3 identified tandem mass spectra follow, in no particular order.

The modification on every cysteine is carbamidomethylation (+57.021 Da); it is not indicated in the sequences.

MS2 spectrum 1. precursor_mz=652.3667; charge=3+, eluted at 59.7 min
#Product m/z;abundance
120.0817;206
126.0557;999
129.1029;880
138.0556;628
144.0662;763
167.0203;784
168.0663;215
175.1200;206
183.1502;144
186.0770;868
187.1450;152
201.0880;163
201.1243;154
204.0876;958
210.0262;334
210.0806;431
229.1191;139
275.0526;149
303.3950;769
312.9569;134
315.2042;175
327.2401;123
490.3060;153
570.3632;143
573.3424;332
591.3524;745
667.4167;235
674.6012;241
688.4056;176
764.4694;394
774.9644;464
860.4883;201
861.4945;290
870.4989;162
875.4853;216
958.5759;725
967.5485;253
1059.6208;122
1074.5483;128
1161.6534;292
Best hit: KVVYTPPPPPPTKK + O-linked sugar of composition HexNAc2 (+406.159 Da) (site open)
Match confidence: 0.90
Annotation:
ion	m/z
y5	570.3632
y6	667.4167
y7	764.4694
y9	958.5759
y10	1059.6208
b3	327.2401
b4	490.3060
b5	591.3524
b6	688.4056
y1-H2O	129.1029
b5-H2O	573.3424
ox HexNAc fragment	138.0556
ox HexNAc fragment	144.0662
ox HexNAc-2H2O	168.0663
ox HexNAc-H2O	186.0770
ox HexNAc	204.0876
Y0(2+)	774.9644

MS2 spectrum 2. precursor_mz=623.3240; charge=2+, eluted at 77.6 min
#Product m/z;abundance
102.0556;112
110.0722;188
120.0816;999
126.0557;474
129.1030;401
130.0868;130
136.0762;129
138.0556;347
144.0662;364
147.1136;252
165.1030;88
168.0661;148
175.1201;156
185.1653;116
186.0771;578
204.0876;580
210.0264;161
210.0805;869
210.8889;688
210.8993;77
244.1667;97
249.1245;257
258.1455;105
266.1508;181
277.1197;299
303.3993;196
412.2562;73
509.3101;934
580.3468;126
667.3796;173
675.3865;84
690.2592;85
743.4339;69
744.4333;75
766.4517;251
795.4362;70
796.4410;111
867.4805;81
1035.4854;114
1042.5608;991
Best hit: FEVS[Glycan:O-HexNAc1]APPAPK
Match confidence: 0.90
Theoretical neutral mass: 1244.6289 Da
Cleavages seen: 7 of 9
Annotation:
ion	m/z
y1	147.1136
y2	244.1667
y4	412.2562
y5	509.3101
y6	580.3468
y7	667.3796
y8	766.4517
b2	277.1197
y1-H2O	129.1030
y1-NH3	130.0868
a2	249.1245
ox HexNAc fragment	138.0556
ox HexNAc fragment	144.0662
ox HexNAc-2H2O	168.0661
ox HexNAc-H2O	186.0771
ox HexNAc	204.0876
Y0	1042.5608
int(VSA)	258.1455
int(APP)	266.1508
E immonium	102.0556
F immonium	120.0816

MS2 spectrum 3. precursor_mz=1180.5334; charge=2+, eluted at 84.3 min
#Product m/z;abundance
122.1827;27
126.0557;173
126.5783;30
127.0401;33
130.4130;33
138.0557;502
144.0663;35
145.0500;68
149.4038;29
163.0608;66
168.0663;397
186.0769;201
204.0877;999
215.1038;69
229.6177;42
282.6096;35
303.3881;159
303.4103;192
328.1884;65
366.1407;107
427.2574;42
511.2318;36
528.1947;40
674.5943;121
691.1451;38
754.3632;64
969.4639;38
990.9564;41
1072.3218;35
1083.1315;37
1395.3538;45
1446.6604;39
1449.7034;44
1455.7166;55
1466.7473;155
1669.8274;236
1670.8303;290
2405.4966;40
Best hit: DVLVAN[Glycan:HexNAc2Hex3]TTETEFK isolated at M+1
Match confidence: 0.90
Theoretical neutral mass: 2358.0473 Da
Cleavages seen: 5 of 12
Annotation:
ion	m/z
y6	754.3632
y8	969.4639
b2	215.1038
b3	328.1884
b4	427.2574
ox HexNAc fragment	138.0557
ox HexNAc fragment	144.0663
ox HexNAc-2H2O	168.0663
ox HexNAc-H2O	186.0769
ox HexNAc	204.0877
ox HexHexNAc	366.1407
ox Hex2HexNAc	528.1947
Y0	1466.7473
Y1	1669.8274
Y1 isotope	1670.8303

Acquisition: Source organism: Drosophila melanogaster. Protease for the digest: trypsin. The data were collected using HCD fragmentation.